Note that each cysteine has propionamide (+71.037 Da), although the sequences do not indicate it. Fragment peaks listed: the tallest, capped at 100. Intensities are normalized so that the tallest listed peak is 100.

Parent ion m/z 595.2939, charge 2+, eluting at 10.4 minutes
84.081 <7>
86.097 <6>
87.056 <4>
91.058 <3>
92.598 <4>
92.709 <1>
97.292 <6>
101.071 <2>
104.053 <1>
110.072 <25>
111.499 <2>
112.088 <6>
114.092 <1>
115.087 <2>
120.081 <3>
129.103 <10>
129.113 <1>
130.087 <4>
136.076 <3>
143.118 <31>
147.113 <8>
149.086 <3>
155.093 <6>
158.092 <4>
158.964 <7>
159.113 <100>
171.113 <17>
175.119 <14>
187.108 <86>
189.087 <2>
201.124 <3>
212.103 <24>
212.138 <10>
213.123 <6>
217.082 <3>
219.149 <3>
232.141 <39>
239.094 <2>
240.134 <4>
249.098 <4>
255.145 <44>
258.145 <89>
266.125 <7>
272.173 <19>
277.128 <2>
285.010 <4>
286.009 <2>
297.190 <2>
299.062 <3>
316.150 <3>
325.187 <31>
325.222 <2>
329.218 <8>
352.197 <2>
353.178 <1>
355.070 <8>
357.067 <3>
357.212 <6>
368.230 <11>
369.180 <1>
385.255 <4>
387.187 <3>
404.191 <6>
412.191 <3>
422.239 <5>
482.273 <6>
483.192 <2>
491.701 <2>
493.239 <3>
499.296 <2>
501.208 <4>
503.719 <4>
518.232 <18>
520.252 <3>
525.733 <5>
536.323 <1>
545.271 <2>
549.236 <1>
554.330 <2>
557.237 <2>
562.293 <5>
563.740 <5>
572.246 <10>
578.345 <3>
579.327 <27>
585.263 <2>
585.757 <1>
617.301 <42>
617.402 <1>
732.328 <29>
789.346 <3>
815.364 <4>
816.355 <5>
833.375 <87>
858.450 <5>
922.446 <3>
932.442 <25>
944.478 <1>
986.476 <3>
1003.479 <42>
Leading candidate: SVAVTDVNGDGR [99%]
Share of listed intensity explained: 63%
From protein: Integrin alpha-IIb (ITGA2B, P08514)
Organism: Homo sapiens
Residues whose order the peaks leave open: S1-V2, G9-D10
Peak identities:
175.119 y1
232.141 y2
404.191 y4
518.232 y5
617.301 y6
732.328 y7
833.375 y8
932.442 y9
1003.479 y10
187.108 b2
258.145 b3
357.212 b4
158.092 y1-NH3
501.208 y5-NH3
815.364 y8-H2O
816.355 y8-NH3
493.239 y10-H2O++
240.134 b3-H2O
159.113 a2
329.218 a4
143.118 int. VA-CO
171.113 int. VA
189.087 int. TD-CO
201.124 int. VT
217.082 int. TD
316.150 int. VTD
387.187 int. AVTD
87.056 immonium N
112.088 immonium R-NH3
129.113 immonium R

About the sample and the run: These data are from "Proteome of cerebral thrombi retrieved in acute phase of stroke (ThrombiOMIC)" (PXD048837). The sample analysed here came from Homo sapiens. Experimental condition: material: cerebral thrombus; clinical group: acute ischemic stroke with large vessel occlusion; treatment: mechanical thrombectomy; extract: gel portion 130-40 kDa, in-gel tryptic digest. The peptides come from proteins digested with trypsin. The mass spectrometer used was Q Exactive, with HCD as the fragmentation method.